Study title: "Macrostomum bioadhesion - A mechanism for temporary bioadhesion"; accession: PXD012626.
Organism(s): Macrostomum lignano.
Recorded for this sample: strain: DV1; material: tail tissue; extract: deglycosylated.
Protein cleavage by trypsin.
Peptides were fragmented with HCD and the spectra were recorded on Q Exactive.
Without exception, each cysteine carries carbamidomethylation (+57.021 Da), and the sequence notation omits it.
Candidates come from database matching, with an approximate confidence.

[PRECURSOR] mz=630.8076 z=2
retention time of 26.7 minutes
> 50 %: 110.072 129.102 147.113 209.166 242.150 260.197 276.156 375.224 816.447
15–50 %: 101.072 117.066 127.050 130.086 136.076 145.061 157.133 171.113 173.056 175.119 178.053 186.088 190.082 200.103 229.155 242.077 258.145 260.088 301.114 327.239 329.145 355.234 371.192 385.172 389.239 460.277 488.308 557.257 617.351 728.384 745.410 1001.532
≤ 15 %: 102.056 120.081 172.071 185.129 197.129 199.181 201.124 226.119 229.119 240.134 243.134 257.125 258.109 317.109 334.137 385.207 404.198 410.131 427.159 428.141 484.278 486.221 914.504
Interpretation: GSDGQAQEIDIK [almost certain]
PTMs: none | Chemical formula: C51H85N15O22 | Precursor mass error: +1.0 ppm | Explained intensity: 50% | Bond coverage: 10 of 11 | Precursor neutral mass: 1259.601 Da
Annotation:
imm. Q	101.07
imm. E	102.06
a(2)	117.07
b(2)-18	127.05
y(1)-18	129.10
y(1)-17	130.09
b(2)	145.06
y(1)	147.11
b(3)-18	242.08
int(GQA)	257.13
b(3)	260.09
y(2)	260.20
int(DGQ)	301.11
b(4)	317.11
int(AQE)	329.15
int(QEI)	371.19
y(3)	375.22
b(5)-18	427.16
b(5)-17	428.14
int(QEID)	486.22
y(4)	488.31
y(5)	617.35
y(6)-17	728.38
y(6)	745.41
y(7)	816.45
y(9)	1001.53